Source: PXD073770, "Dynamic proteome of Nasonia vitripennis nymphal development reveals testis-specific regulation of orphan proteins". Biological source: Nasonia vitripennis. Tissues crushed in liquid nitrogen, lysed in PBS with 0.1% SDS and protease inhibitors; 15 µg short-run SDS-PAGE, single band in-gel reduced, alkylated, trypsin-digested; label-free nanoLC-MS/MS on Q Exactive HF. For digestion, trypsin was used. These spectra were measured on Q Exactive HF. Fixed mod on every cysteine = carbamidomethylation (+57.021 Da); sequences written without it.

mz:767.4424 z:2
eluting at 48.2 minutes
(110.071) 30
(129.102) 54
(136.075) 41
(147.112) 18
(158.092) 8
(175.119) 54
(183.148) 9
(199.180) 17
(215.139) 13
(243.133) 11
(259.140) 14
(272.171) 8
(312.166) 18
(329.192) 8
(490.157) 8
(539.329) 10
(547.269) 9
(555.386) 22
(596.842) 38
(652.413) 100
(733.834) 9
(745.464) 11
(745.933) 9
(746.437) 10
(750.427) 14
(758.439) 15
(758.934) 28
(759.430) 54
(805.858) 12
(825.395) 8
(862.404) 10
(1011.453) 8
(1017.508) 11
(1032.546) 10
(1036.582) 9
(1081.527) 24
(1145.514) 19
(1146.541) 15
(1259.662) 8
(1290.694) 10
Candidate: LIDRYQSGVLLTR
P(correct): 90%
Calculated mass: 1532.8675 Da; Matched intensity: 30%; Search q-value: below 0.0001; Residues the ladder does not order: L1-D3, Y5-V9, L10-T12
Assignments: 136.08 -> imm(Y) | 158.09 -> y1-NH3 | 175.12 -> y1 | 199.18 -> a2 | 259.14 -> y2-NH3 | 596.84 -> y10++ | 758.44 -> p-H2O++ | 758.93 -> p-NH3++ | 1032.55 -> b9 | 1036.58 -> y9